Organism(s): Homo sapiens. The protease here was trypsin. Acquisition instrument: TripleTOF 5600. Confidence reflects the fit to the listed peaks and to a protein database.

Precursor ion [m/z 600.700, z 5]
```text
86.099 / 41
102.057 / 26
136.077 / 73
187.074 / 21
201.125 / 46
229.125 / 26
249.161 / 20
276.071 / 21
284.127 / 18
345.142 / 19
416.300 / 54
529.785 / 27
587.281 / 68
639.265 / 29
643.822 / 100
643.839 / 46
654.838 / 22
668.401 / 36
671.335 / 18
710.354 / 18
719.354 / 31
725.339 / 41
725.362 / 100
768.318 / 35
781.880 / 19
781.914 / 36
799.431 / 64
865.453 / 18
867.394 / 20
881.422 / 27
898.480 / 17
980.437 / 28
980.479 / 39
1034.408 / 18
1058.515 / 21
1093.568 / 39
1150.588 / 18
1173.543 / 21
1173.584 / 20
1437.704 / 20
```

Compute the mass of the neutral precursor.
The calculation (m/z − 1.00728) × 5 returns 2998.464 Da.

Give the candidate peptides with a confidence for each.
VEESGEHVILGTGELYLDC[Carbamidomethyl]VMHDLRK
Estimated probability: 99%
Lower-ranked matches: none

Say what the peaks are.
86.099 [imm. L/I] | 102.057 [imm. E] | 136.077 [imm. Y] | 187.074 [internal GE] | 201.125 [a2] | 345.142 [internal GTGE] | 416.300 [y3] | 587.281 [y9^2] | 643.822 [y10^2] | 654.838 [b13^2] | 668.401 [y5] | 710.354 [b14-H2O^2] | 719.354 [b14^2] | 725.362 [y11^2] | 768.318 [b7] | 781.880 [y12^2] | 799.431 [y6] | 867.394 [b8] | 898.480 [y7] | 980.479 [b9] | 1058.515 [y8] | 1093.568 [b10] | 1150.588 [b11] | 1173.543 [y9] | 1437.704 [b14]

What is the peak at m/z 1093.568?
The peak at m/z 1093.568 is the ion b10, which here means the first 10 residues (VEESGEHVIL), charge 1+.

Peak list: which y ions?
y3, y5, y6, y7, y8, y9, y10, y11 and y12.

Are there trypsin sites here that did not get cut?
1: after R25.